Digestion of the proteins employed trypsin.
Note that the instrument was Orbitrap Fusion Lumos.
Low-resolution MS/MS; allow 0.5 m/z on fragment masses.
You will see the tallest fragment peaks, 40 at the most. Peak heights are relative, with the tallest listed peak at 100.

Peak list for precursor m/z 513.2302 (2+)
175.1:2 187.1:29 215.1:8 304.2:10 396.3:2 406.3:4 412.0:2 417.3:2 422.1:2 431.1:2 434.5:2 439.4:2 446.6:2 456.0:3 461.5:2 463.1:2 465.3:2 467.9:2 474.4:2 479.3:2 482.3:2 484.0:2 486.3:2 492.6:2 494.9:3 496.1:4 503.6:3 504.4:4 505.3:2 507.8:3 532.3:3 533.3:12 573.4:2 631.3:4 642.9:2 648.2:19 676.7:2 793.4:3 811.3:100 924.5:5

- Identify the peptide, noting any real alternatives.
  #1 TLYDNDER (confidence 99%)

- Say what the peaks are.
  175.1 [y1], 187.1 [a2], 215.1 [b2], 304.2 [y2], 406.3 [y6^2], 504.4 [p-H2O^2], 533.3 [y4], 631.3 [y5-NH3], 648.2 [y5], 793.4 [y6-H2O], 811.3 [y6], 924.5 [y7]

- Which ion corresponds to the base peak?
  That's y6 at m/z 811.3, in other words the last 6 residues (YDNDER), charge 1+.